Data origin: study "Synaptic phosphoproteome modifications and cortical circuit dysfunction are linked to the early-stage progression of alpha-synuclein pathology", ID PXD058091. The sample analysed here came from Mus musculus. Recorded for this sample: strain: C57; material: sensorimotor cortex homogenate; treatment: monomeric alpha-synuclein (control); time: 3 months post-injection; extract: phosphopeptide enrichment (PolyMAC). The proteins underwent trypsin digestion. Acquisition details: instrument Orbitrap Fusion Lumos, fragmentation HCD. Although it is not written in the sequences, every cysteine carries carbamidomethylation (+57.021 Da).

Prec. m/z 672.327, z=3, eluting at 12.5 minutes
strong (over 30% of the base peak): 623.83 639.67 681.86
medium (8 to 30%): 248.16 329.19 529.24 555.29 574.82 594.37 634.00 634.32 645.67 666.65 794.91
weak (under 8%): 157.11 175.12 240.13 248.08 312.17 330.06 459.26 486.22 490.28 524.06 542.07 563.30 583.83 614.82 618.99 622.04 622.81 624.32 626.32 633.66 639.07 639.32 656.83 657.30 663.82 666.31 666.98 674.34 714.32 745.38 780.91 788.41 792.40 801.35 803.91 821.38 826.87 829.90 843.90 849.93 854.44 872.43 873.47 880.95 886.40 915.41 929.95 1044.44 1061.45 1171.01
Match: RPPEGHPTPRPAS[+79.9663]PEPGR 0.90
Molecular formula: C83H132N29O28P | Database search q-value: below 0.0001 | Source protein: Caskin-1 (Caskin1, Q6P9K8) | Location: 1024-1041 | Neutral mass: 2013.959 Da | Residues the ladder does not order: R1-H6, P7-T8, P9-R10, P11-S13, P14-E15, P16-G17
Identified fragments: 157.11: y1-H2O | 175.12: y1 | 312.17: y3-NH3 | 329.19: y3 | 555.29: y5 | 563.30: b10^2 | 624.32: y6-H3PO4 | 639.67: precursor-H3PO4^3 | 657.30: b6-NH3 | 666.31: precursor-H2O^3 | 666.65: precursor-NH3^3 | 674.34: b6 | 681.86: b13-H3PO4^2 | 792.40: y8-H3PO4 | 794.91: b15-H3PO4^2 | 843.90: b15^2 | 854.44: b8-H2O | 872.43: b8 | 880.95: y17-H3PO4^2